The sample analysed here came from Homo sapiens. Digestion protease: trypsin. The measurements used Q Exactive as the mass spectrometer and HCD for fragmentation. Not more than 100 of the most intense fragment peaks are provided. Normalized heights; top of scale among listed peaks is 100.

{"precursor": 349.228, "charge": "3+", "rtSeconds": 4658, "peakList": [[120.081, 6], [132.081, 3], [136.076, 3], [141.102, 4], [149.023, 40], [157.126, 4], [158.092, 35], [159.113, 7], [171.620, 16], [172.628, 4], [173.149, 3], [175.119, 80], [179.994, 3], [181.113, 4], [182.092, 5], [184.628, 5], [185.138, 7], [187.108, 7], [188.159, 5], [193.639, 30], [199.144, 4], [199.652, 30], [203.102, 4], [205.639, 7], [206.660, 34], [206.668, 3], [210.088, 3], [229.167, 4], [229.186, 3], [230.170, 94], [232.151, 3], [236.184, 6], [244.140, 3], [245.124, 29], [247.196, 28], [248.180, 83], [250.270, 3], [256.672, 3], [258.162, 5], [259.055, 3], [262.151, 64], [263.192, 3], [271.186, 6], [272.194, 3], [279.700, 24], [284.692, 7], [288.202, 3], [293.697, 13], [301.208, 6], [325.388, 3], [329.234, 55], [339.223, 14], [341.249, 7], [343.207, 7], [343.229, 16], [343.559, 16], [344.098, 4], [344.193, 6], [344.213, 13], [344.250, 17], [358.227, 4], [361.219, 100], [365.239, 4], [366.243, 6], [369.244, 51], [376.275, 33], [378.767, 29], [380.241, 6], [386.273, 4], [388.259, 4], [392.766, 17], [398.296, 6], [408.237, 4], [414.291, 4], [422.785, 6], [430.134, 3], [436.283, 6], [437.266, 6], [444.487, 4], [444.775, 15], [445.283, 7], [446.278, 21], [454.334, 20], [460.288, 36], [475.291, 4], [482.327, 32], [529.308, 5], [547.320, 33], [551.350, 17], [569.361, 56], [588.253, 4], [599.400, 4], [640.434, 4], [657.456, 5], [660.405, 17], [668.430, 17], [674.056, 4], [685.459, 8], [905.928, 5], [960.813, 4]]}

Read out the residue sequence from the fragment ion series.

In neutral form, the 3+ precursor at m/z 349.228 has a mass of 1044.662 Da.

y series, C-terminal residue first, counted from water plus a proton (19.018):
y1 175.119: +156.101 = R
y2 262.151: +87.032 = S
y3 361.219: +99.068 = V
y4 460.288: +99.069 = V
y5 547.320: +87.032 = S
y6 660.405: +113.085 = L/I
Taking the last y ion from MH+ leaves 385.26 = R with the terminal +229.16

b-ion ladder, read starting at the N-terminus, from a single proton (1.007):
b1 386.273: +385.266 = R with the terminal +229.16
b? 685.459: +299.186 = an open gap
The last b ion falls 342.20 short of MH+ minus water, which corresponds to a mass that would fit R + W

Sequence matched: [TMT6plex]-RLSVVSR (theoretical mass 1044.661 Da). Note that the steps do not separate L from I.

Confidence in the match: 99%
Ion assignments:
* 158.092 = y1-NH3
* 159.113 = int. SV-CO
* 175.119 = y1
* 181.113 = y3++
* 187.108 = int. SV
* 193.639 = b1++
* 199.144 = int. VV
* 230.170 = cleaved tag
* 244.140 = y2-H2O
* 245.124 = y2-NH3
* 262.151 = y2
* 284.692 = b3-H2O++
* 293.697 = b3++
* 343.207 = y3-H2O
* 343.229 = b4++
* 344.193 = y3-NH3
* 361.219 = y3
* 386.273 = b1
* 392.766 = b5++
* 436.283 = b6++
* 460.288 = y4
* 482.327 = b2-NH3
* 529.308 = y5-H2O
* 547.320 = y5
* 569.361 = b3-NH3
* 657.456 = a4
* 660.405 = y6
* 668.430 = b4-NH3
* 685.459 = b4